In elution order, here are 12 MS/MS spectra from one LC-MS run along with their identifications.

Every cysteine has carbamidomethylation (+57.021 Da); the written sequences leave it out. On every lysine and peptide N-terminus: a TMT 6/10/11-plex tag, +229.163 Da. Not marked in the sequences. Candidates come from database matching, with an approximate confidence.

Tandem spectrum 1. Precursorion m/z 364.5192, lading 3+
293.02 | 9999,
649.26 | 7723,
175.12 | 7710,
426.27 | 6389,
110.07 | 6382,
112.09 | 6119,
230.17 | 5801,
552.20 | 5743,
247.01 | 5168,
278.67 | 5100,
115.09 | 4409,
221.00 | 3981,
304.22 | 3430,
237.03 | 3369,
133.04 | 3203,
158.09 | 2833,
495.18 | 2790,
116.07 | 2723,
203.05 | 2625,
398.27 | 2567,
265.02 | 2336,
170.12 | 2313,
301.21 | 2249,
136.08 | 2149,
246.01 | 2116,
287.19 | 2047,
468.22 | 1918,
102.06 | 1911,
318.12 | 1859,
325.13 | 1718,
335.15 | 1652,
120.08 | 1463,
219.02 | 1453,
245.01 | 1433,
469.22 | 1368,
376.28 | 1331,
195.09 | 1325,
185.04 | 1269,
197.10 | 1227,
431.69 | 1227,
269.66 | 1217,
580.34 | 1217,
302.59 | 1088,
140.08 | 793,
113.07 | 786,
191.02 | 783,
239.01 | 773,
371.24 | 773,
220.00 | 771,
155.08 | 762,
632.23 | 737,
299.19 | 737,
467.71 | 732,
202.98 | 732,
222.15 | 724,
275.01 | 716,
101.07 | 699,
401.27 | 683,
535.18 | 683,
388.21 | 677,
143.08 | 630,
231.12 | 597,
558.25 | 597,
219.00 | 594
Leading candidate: GRPGCCR
Est. probability: 99%
Mods: only the fixed ones
Peak labels: 112.09 is immonium R-NH3 | 133.04 is immonium C(cam) | 158.09 is y(1)-NH3 | 175.12 is y(1) | 222.15 is b(2)²⁺ | 230.17 is tag ion | 287.19 is b(1) | 299.19 is b(4)²⁺ | 318.12 is y(2)-NH3 | 325.13 is y(5)²⁺ | 335.15 is y(2) | 426.27 is b(2)-NH3 | 495.18 is y(3) | 535.18 is y(4)-NH3 | 552.20 is y(4) | 580.34 is b(4)-NH3 | 632.23 is y(5)-NH3 | 649.26 is y(5)

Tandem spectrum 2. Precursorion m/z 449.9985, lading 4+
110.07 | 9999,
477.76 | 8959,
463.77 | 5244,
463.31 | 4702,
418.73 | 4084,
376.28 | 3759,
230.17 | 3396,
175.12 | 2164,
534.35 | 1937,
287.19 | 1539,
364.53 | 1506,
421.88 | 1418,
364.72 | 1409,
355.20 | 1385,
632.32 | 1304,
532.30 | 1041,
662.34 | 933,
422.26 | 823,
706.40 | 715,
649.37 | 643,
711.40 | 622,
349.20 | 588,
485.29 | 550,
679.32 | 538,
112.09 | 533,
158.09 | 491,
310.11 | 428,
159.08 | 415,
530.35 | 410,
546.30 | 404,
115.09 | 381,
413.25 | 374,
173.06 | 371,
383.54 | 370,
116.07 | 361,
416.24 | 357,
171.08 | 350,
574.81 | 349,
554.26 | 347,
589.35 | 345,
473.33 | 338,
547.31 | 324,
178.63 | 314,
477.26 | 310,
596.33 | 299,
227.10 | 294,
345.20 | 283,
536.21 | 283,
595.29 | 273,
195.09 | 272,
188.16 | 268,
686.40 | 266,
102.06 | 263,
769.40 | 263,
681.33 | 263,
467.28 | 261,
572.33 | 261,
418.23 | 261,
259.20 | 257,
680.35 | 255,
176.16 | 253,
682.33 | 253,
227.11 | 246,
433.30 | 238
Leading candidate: GPTSRPEHGDASK
Est. probability: 99%
Mods: only the fixed ones
Peak labels: 102.06 is immonium E | 110.07 is immonium H | 112.09 is immonium R-NH3 | 159.08 is int AS | 173.06 is int GD | 195.09 is int HG | 227.10 is int PE | 230.17 is tag ion | 259.20 is a(1) | 287.19 is b(1) | 310.11 is int HGD | 364.53 is b(8)³⁺ | 364.72 is b(5)²⁺ | 376.28 is y(1) | 383.54 is b(9)³⁺ | 413.25 is b(6)²⁺ | 421.88 is b(10)³⁺ | 463.31 is y(2) | 467.28 is b(3)-H2O | 477.76 is b(7)²⁺ | 485.29 is b(3) | 534.35 is y(3) | 536.21 is int PEHGD | 546.30 is b(8)²⁺ | 572.33 is b(4) | 574.81 is b(9)²⁺ | 632.32 is b(10)²⁺ | 649.37 is y(4) | 706.40 is y(5) | 711.40 is b(5)-NH3

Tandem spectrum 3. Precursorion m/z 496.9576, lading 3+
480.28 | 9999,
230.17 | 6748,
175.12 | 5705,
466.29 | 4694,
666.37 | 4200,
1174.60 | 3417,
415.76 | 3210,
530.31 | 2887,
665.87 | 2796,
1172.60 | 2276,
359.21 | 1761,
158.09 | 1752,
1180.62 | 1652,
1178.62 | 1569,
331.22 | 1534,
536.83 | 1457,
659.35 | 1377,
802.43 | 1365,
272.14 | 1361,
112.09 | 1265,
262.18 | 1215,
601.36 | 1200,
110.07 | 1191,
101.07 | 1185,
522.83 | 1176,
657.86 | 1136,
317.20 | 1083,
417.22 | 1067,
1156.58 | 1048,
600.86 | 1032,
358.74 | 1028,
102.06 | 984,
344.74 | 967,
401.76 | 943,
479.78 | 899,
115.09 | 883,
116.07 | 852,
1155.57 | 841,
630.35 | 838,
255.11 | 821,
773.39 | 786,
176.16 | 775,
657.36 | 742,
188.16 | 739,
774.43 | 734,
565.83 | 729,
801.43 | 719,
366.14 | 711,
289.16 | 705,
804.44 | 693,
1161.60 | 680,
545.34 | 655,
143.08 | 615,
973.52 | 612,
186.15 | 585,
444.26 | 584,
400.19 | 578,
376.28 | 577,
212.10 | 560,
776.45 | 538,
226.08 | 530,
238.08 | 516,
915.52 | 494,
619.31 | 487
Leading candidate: EKNEIQNR
Est. probability: 99%
Mods: only the fixed ones
Peak labels: 101.07 is immonium Q | 102.06 is immonium E | 112.09 is immonium R-NH3 | 158.09 is y(1)-NH3 | 175.12 is y(1) | 230.17 is tag ion | 272.14 is y(2)-NH3 | 289.16 is y(2) | 331.22 is a(1) | 358.74 is b(2)²⁺ | 359.21 is b(1) | 400.19 is y(3)-NH3 | 415.76 is b(3)²⁺ | 417.22 is y(3) | 480.28 is b(4)²⁺ | 530.31 is y(4) | 536.83 is b(5)²⁺ | 565.83 is y(7)²⁺ | 600.86 is b(6)²⁺ | 601.36 is int KNE | 659.35 is y(5) | 773.39 is y(6)

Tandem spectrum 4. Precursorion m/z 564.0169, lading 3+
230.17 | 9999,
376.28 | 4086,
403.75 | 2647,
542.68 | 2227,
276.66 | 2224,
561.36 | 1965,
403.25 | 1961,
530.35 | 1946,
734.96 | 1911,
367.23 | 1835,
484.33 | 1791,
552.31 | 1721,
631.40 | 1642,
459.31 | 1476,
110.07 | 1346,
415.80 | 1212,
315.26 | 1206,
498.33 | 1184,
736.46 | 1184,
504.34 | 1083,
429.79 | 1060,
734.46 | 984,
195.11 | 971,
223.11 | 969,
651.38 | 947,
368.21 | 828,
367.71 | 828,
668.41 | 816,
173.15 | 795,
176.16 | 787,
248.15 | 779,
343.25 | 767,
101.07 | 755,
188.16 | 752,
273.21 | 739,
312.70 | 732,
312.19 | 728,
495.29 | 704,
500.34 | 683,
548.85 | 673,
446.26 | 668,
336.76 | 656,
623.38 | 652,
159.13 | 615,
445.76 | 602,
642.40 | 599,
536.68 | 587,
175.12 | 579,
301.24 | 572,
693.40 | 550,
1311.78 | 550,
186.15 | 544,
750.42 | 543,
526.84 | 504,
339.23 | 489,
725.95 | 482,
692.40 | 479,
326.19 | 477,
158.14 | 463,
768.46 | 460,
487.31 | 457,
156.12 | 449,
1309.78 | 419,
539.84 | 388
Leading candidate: IKGTHTAM(ox)K
Est. probability: 90%
Mods: oxidation on M8
Peak labels: 110.07 is immonium H | 230.17 is tag ion | 315.26 is a(1) | 343.25 is b(1) | 376.28 is y(1) | 429.79 is b(4)²⁺ | 459.31 is y(2)-CH4SO | 498.33 is b(5)²⁺ | 530.35 is y(3)-CH4SO | 539.84 is b(6)-H2O²⁺ | 542.68 is precursor-CH4SO³⁺ | 548.85 is b(6)²⁺ | 631.40 is y(4)-CH4SO | 768.46 is y(5)-CH4SO

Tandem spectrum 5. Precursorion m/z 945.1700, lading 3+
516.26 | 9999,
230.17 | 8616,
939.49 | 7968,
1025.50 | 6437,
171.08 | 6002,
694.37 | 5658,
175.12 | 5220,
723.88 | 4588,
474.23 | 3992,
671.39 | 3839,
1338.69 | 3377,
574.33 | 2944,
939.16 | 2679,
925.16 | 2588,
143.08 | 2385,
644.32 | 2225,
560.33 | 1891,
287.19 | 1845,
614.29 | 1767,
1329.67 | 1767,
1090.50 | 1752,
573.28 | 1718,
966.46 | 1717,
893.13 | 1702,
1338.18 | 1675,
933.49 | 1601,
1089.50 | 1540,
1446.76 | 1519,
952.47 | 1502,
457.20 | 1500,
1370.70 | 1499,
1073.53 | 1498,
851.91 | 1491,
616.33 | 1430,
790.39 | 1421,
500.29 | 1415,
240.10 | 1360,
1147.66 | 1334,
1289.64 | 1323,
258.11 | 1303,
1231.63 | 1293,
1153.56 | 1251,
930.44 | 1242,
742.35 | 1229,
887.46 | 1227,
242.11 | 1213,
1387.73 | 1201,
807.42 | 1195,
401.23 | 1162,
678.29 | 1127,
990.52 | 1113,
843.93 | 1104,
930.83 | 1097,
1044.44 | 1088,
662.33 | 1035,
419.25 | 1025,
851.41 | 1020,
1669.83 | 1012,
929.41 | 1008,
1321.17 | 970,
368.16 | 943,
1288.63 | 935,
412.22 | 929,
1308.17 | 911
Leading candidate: GSSGGSGAKPSDTASEATRPATLNR
Est. probability: 90%
Mods: only the fixed ones
Peak labels: 175.12 is y(1) | 230.17 is tag ion | 287.19 is b(1) | 500.29 is y(9)²⁺ | 574.33 is y(5) | 644.32 is b(6)-H2O | 662.33 is b(6) | 671.39 is y(6) | 694.37 is y(13)²⁺ | 723.88 is b(12)²⁺ | 790.39 is b(8) | 843.93 is y(16)²⁺ | 939.16 is precursor-H2O³⁺ | 939.49 is precursor-NH3³⁺ | 1147.66 is b(9) | 1370.70 is y(13)-NH3 | 1387.73 is y(13) | 1446.76 is b(12) | 1669.83 is y(16)-NH3

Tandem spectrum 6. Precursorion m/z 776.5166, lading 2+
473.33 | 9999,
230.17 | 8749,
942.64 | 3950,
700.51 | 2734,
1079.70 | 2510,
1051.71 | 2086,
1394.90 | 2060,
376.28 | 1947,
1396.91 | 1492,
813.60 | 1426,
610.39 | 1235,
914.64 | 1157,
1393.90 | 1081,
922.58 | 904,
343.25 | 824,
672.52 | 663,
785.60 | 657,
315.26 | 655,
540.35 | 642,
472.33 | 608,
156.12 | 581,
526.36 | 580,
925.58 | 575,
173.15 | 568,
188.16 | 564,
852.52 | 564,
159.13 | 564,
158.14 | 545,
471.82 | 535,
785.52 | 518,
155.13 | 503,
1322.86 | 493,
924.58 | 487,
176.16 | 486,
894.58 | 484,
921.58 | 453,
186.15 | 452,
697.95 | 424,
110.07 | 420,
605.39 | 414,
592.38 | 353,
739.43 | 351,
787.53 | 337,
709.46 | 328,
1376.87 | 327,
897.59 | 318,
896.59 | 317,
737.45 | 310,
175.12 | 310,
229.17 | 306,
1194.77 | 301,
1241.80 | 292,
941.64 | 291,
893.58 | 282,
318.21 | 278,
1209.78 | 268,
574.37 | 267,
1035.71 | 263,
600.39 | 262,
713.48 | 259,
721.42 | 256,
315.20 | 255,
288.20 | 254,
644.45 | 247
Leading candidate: LKLEHPK
Est. probability: 99%
Mods: only the fixed ones
Peak labels: 110.07 is immonium H | 230.17 is tag ion | 315.26 is a(1) | 343.25 is b(1) | 376.28 is y(1) | 471.82 is b(4)²⁺ | 472.33 is b(4)²⁺+i | 473.33 is y(2) | 540.35 is b(5)²⁺ | 592.38 is y(3)-H2O | 600.39 is int KLE | 605.39 is y(6)²⁺ | 610.39 is y(3) | 672.52 is a(2) | 700.51 is b(2) | 721.42 is y(4)-H2O | 737.45 is int KLEH | 739.43 is y(4) | 785.60 is a(3) | 813.60 is b(3) | 852.52 is y(5) | 914.64 is a(4) | 942.64 is b(4) | 1051.71 is a(5) | 1079.70 is b(5) | 1209.78 is y(6)

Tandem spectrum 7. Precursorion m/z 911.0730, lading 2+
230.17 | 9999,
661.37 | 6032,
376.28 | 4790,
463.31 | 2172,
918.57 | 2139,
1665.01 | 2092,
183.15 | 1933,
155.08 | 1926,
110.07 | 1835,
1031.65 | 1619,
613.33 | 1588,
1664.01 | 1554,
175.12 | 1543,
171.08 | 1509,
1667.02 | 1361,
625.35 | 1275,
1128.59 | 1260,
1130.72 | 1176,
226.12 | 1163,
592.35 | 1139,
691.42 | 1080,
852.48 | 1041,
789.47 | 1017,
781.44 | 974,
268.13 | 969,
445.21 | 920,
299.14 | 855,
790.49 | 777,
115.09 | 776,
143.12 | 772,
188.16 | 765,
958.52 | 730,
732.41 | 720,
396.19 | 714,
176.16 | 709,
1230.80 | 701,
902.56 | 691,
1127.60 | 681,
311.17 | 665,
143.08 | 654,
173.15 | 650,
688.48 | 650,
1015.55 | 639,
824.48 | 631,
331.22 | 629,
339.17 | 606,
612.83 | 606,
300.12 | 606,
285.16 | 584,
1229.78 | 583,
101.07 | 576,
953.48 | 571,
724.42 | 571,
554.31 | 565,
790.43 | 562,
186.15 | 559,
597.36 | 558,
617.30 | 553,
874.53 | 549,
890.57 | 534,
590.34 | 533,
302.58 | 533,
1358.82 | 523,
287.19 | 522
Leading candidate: TKTEIVVESK
Est. probability: 99%
Mods: only the fixed ones
Peak labels: 230.17 is tag ion | 331.22 is b(1) | 376.28 is y(1) | 463.31 is y(2) | 592.35 is y(3) | 688.48 is b(2) | 691.42 is y(4) | 790.49 is y(5) | 890.57 is a(4) | 902.56 is precursor-NH3²⁺ | 918.57 is b(4) | 1031.65 is b(5) | 1130.72 is b(6) | 1229.78 is b(7) | 1230.80 is b(7)+i | 1358.82 is b(8)

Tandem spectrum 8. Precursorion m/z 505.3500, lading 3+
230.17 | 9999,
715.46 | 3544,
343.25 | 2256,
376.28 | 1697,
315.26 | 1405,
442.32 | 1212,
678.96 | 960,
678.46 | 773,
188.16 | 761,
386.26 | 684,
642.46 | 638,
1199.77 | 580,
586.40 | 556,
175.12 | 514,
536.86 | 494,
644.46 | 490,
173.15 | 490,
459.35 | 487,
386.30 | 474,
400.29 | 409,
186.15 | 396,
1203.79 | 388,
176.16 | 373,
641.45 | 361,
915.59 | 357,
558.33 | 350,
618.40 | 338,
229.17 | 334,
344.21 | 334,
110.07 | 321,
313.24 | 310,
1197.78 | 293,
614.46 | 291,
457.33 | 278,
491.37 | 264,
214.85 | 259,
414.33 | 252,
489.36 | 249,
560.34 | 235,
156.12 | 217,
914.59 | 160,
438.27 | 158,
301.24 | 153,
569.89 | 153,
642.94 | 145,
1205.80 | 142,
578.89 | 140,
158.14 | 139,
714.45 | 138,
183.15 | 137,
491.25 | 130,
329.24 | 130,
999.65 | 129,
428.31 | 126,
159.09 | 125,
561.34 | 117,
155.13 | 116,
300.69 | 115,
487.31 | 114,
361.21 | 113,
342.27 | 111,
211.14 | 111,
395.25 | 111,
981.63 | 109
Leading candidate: IVKPLEK
Est. probability: 98%
Mods: only the fixed ones
Peak labels: 230.17 is tag ion | 315.26 is a(1) | 343.25 is b(1) | 376.28 is y(1) | 400.29 is b(3)²⁺ | 414.33 is a(2) | 442.32 is b(2) | 487.31 is y(2)-H2O | 536.86 is y(5)²⁺ | 569.89 is b(6)²⁺ | 586.40 is y(6)²⁺ | 618.40 is y(3) | 715.46 is y(4)

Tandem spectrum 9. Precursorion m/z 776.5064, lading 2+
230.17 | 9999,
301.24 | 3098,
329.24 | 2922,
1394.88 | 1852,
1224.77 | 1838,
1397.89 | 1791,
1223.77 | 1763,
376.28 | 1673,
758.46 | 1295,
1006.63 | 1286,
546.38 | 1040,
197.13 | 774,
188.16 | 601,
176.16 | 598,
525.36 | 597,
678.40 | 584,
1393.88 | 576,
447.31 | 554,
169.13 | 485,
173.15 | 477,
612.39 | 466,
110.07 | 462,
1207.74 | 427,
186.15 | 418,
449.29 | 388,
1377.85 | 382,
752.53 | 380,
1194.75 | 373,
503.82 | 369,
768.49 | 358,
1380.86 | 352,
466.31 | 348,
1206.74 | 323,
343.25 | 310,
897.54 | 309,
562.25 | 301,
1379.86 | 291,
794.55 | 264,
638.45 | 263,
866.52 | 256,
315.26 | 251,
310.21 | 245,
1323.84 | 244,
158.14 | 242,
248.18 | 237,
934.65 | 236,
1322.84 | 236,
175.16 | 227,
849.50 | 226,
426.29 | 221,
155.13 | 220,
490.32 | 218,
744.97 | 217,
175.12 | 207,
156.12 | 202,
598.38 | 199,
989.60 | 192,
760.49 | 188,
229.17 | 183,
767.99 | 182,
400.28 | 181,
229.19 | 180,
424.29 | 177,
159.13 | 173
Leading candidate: VPVIRPDVAK
Est. probability: 99%
Mods: only the fixed ones
Peak labels: 230.17 is tag ion | 301.24 is a(1) | 310.21 is int PVI | 329.24 is b(1) | 376.28 is y(1) | 426.29 is b(2) | 447.31 is y(2) | 466.31 is int PVIR | 503.82 is b(7)²⁺ | 525.36 is b(3) | 546.38 is y(3) | 612.39 is y(9)²⁺ | 638.45 is b(4) | 678.40 is int PVIRPD | 758.46 is y(5) | 767.99 is precursor-NH3²⁺ | 794.55 is b(5) | 897.54 is y(6)-NH3 | 989.60 is b(7)-NH3 | 1006.63 is b(7) | 1206.74 is y(9)-NH3 | 1207.74 is y(9)-NH3+i | 1223.77 is y(9) | 1224.77 is y(9)+i

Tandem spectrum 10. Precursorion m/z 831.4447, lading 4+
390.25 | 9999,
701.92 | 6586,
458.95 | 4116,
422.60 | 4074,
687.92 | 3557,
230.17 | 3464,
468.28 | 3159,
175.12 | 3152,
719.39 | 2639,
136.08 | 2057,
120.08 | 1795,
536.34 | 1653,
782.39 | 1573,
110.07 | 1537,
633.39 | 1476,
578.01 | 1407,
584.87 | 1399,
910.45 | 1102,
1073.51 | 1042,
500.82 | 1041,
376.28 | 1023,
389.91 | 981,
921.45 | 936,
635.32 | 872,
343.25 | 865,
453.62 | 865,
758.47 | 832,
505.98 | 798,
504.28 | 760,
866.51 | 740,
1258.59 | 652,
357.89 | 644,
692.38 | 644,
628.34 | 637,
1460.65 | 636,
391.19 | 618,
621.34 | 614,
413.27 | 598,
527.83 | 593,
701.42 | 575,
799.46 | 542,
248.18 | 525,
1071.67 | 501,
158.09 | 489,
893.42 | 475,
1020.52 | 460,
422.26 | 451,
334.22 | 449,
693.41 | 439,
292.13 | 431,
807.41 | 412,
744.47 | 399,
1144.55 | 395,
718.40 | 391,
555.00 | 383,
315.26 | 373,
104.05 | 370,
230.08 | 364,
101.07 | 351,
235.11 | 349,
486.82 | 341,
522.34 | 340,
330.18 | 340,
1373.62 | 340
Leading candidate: KRQEAPPHIFSISDNAYQFMLTDR
Est. probability: 99%
Mods: only the fixed ones
Peak labels: 101.07 is immonium Q | 104.05 is immonium M | 110.07 is immonium H | 120.08 is immonium F | 136.08 is immonium Y | 158.09 is y(1)-NH3 | 175.12 is y(1) | 230.08 is int DN | 230.17 is tag ion | 235.11 is int FS | 292.13 is int YQ | 334.22 is b(4)³⁺ | 357.89 is b(5)³⁺ | 390.25 is b(6)³⁺ | 391.19 is y(3) | 422.60 is b(7)³⁺ | 468.28 is b(8)³⁺ | 500.82 is b(4)²⁺ | 504.28 is y(4) | 505.98 is b(9)³⁺ | 527.83 is b(5)-NH3²⁺ | 536.34 is b(5)²⁺ | 555.00 is b(10)³⁺ | 584.87 is b(6)²⁺ | 633.39 is b(7)²⁺ | 635.32 is y(5) | 693.41 is b(8)-NH3²⁺ | 701.92 is b(8)²⁺ | 758.47 is b(9)²⁺ | 782.39 is y(6) | 866.51 is b(11)-H2O²⁺ | 893.42 is y(7)-NH3 | 910.45 is y(7) | 1071.67 is b(5) | 1073.51 is y(8) | 1144.55 is y(9) | 1258.59 is y(10) | 1373.62 is y(11) | 1460.65 is y(12)

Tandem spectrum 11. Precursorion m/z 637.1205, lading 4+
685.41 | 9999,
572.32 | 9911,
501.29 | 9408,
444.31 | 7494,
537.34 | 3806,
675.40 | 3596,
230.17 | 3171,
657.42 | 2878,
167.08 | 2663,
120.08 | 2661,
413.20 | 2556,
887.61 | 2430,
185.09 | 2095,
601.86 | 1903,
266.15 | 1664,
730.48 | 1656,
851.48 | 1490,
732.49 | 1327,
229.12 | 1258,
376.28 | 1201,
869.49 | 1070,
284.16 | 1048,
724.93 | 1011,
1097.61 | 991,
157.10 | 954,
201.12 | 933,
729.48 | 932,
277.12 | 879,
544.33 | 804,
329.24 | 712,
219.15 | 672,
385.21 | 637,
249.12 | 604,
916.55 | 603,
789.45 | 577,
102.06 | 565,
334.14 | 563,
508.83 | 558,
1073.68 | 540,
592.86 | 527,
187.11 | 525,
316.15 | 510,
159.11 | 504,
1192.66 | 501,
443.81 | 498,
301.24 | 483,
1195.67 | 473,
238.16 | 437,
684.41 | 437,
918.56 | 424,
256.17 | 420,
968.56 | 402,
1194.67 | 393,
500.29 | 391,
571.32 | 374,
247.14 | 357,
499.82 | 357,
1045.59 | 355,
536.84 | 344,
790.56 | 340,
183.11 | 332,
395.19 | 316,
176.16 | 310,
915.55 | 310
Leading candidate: VGDAIPSVEVFEGEPGKK
Est. probability: 99%
Mods: only the fixed ones
Peak labels: 102.06 is immonium E | 120.08 is immonium F | 157.10 is int PS-CO | 159.11 is int SV-CO | 167.08 is int PS-H2O | 185.09 is int PS | 187.11 is int SV | 201.12 is int VE-CO | 219.15 is int VF-CO | 229.12 is int VE | 230.17 is tag ion | 247.14 is int VF | 249.12 is int FE-CO | 266.15 is int PSV-H2O | 277.12 is int FE | 284.16 is int PSV | 301.24 is a(1) | 316.15 is int SVE | 329.24 is b(1) | 334.14 is int FEG | 376.28 is y(1) | 413.20 is int PSVE | 444.31 is y(4)²⁺ | 499.82 is y(5)-H2O²⁺ | 501.29 is b(3) | 508.83 is y(5)²⁺ | 537.34 is y(6)²⁺ | 544.33 is a(4) | 572.32 is b(4) | 592.86 is y(7)-H2O²⁺ | 601.86 is y(7)²⁺ | 657.42 is a(5) | 675.40 is y(8)²⁺ | 685.41 is b(5) | 724.93 is y(9)²⁺ | 789.45 is y(10)²⁺ | 790.56 is y(3) | 851.48 is b(7)-H2O | 869.49 is b(7) | 887.61 is y(4) | 968.56 is b(8) | 1073.68 is y(6) | 1097.61 is b(9)

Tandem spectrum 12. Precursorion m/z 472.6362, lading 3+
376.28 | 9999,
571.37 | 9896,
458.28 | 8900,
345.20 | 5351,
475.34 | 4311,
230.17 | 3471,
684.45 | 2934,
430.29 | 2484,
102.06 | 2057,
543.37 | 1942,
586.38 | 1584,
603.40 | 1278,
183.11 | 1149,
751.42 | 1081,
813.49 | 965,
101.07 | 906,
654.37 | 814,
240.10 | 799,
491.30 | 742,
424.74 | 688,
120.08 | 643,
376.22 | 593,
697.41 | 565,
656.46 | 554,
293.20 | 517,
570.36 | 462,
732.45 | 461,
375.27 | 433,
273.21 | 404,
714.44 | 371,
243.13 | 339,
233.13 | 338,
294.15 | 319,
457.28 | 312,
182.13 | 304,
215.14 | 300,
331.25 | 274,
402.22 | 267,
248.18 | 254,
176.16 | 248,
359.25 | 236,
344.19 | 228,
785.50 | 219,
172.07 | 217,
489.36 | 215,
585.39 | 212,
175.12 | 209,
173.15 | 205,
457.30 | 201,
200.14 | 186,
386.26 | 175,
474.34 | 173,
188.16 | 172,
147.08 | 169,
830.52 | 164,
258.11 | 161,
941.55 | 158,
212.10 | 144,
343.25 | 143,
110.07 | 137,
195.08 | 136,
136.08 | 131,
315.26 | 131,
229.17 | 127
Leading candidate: DLLLEQVK
Est. probability: 99%
Mods: only the fixed ones
Peak labels: 101.07 is immonium Q | 102.06 is immonium E | 215.14 is int LE-CO | 230.17 is tag ion | 240.10 is int EQ-H2O | 243.13 is int LE | 258.11 is int EQ | 345.20 is b(1) | 359.25 is y(1)-NH3 | 376.28 is y(1) | 430.29 is a(2) | 458.28 is b(2) | 475.34 is y(2) | 543.37 is a(3) | 571.37 is b(3) | 585.39 is y(3)-H2O | 586.38 is y(3)-NH3 | 603.40 is y(3) | 656.46 is a(4) | 684.45 is b(4) | 714.44 is y(4)-H2O | 732.45 is y(4) | 785.50 is a(5) | 813.49 is b(5) | 941.55 is b(6)

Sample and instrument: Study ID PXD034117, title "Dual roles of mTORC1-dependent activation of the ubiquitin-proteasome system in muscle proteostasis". organism=Mus musculus. enzyme=trypsin. The measurements were made on Q Exactive HF.